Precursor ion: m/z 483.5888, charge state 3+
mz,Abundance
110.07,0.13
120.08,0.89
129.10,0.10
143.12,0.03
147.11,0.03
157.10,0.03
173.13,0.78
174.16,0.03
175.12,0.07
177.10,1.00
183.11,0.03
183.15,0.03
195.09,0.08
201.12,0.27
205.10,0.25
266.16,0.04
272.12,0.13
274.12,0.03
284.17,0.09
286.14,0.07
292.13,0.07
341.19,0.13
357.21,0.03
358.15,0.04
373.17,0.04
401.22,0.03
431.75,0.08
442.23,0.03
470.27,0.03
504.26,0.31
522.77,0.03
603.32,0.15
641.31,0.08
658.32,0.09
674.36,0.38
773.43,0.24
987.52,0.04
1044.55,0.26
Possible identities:
* GFSIGDVVAVYGHK [99%]
Modifications: none | Monoisotopic mass: 1447.7460 Da | Precursor mass error: -1.0 ppm | Bonds covered: 11 of 13 | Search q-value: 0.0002 | Organism: Toxoplasma gondii
What each peak is:
immonium H: 110.07
immonium F: 120.08
y1-H2O+: 129.10
y1+: 147.11
int SI-CO: 173.13
a2+: 177.10
int SI-H2O: 183.11
int GH: 195.09
int SI: 201.12
b2+: 205.10
y2-H2O+: 266.16
int GDV: 272.12
b3-H2O+: 274.12
y2+: 284.17
int IGD: 286.14
b3+: 292.13
y3+: 341.19
int YGH: 358.15
int SIGD: 373.17
y4+: 504.26
y10++: 522.77
y5+: 603.32
b7-H2O+: 658.32
y6+: 674.36
y7+: 773.43
y9+: 987.52
y10+: 1044.55

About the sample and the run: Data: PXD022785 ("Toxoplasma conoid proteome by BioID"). The sample comes from Toxoplasma gondii RH. Experimental condition: strain: RH Δku80 TATi; material: tachyzoites; treatment: biotin; dose: 150 µM; time: 24 h; medium: ED1 medium in human foreskin fibroblasts; extract: streptavidin pulldown. Proteins were subjected to digestion with trypsin. Mass spectrometer: Q Exactive.